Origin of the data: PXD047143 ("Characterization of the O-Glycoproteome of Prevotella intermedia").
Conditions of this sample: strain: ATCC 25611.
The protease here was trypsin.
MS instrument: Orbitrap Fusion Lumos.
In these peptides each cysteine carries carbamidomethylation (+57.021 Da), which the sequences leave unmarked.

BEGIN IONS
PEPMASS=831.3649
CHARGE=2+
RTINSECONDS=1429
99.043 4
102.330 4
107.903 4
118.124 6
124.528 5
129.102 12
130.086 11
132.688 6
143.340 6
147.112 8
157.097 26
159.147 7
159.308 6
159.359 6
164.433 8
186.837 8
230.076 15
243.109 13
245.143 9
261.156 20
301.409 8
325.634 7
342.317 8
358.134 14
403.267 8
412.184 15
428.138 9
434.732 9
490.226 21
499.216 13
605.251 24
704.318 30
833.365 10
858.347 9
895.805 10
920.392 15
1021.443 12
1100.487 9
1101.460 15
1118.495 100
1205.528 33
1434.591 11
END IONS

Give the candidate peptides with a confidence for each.
VGANDSPTSQ[Deamidated]VDNDNK, confident, 99%

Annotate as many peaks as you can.
a2 129.102 | y1-NH3 130.086 | y1 147.112 | b2 157.097 | internal ND 230.076 | internal GAN 243.109 | y2 261.156 | internal GAND 358.134 | y4 490.226 | y5 605.251 | y6 704.318 | y7 833.365 | y8 920.392 | y9 1021.443 | y10-H2O 1100.487 | y10-NH3 1101.460 | y10 1118.495 | y11 1205.528 | y13 1434.591

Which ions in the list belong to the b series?
b2.

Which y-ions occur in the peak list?
y1, y2, y4, y5, y6, y7, y8, y9, y10, y11 and y13.

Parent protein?
Cell envelope biogenesis protein OmpA (CTM50_06640, A0A2D3NBJ3), residues 95 to 110 (shared; other genes: 3).